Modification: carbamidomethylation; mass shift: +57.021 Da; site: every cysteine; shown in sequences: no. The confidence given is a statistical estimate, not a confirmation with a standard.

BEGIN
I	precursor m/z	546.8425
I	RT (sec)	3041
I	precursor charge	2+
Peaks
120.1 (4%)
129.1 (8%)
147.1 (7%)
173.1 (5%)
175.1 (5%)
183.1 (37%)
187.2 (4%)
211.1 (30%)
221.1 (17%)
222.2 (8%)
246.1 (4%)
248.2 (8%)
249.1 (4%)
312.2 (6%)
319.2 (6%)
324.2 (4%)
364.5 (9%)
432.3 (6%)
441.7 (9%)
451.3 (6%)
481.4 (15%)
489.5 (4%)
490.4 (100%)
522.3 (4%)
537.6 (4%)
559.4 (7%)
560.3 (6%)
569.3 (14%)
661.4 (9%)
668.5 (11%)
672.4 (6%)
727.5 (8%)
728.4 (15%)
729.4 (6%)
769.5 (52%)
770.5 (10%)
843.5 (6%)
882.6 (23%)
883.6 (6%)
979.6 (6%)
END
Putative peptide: LPITVHIATK
ID confidence: firm, 99%
Molecular formula: C51H89N13O13 | Monoisotopic mass: 1091.6703 Da | Precursor mass error: +0.2 ppm | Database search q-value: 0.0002
Explained peaks:
147.1 → y1+
248.2 → y2+
319.2 → y3+
432.3 → y4+
569.3 → y5+
668.5 → y6+
769.5 → y7+
882.6 → y8+
441.7 → y8++
979.6 → y9+
490.4 → y9++
211.1 → b2+
324.2 → b3+
661.4 → b6+
129.1 → y1-H2O+
481.4 → y9-H2O++
183.1 → a2+
770.5 → y7+ 13C
883.6 → y8+ 13C

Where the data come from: The study's record names Rhizobium sp. Leaf68 and Sphingomonas sp. Leaf257. For digestion, trypsin was used. These are HCD spectra acquired on Orbitrap Fusion. Fragment m/z values are accurate only to about 0.5.